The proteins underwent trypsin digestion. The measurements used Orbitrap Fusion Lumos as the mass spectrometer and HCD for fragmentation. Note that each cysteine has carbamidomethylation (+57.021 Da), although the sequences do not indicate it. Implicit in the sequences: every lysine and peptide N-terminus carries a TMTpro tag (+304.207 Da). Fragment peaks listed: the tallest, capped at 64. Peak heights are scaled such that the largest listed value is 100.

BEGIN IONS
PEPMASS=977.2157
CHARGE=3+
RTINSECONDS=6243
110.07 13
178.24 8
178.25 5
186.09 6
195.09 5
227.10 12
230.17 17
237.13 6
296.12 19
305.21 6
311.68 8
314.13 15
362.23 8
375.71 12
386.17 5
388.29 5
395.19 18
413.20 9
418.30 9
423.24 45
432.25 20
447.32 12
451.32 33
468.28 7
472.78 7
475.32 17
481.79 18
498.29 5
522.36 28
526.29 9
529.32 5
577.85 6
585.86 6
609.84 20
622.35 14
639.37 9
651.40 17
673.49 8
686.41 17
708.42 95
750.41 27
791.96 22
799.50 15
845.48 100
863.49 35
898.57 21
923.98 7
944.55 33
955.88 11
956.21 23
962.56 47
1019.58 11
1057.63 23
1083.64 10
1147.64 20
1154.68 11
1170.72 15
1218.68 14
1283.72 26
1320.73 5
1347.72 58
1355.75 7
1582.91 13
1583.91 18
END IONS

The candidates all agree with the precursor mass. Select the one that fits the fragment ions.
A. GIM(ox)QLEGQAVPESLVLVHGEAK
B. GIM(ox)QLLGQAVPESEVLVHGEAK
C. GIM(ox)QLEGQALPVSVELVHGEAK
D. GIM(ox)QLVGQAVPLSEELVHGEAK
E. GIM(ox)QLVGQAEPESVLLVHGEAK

(E)
How many b and y ions match? 18 for A, 15 for B, 15 for C, 19 for D and 24 for E.

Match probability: 99%
Peak identities: {"imm. H": 110.07, "int(GQ)": 186.09, "int(HG)": 195.09, "int(EP)": 227.10, "int(VH)": 237.13, "int(PES-H2O)": 296.12, "tag ion": 305.21, "int(PES)": 314.13, "b1": 362.23, "int(GQAE)": 386.17, "int(PESV)": 413.20, "y5^2": 423.24, "a2": 447.32, "y1": 451.32, "y6^2": 472.78, "b2": 475.32, "y2": 522.36, "int(PESVL)": 526.29, "y7^2": 529.32, "y8^2": 585.86, "b3": 622.35, "int(PESVLL)": 639.37, "y3": 651.40, "b4-CH4SO": 686.41, "y4": 708.42, "b4": 750.41, "y12^2": 791.96, "b5-CH4SO": 799.50, "y5": 845.48, "b5": 863.49, "b6-CH4SO": 898.57, "y6": 944.55, "precursor-CH4SO^3": 955.88, "precursor-CH4SO^3 iso1": 956.21, "b6": 962.56, "b7": 1019.58, "y7": 1057.63, "b8-CH4SO": 1083.64, "b8": 1147.64, "b9-CH4SO": 1154.68, "y8": 1170.72, "b9": 1218.68, "b10-CH4SO": 1283.72, "b10": 1347.72, "y12": 1582.91, "y12 iso1": 1583.91}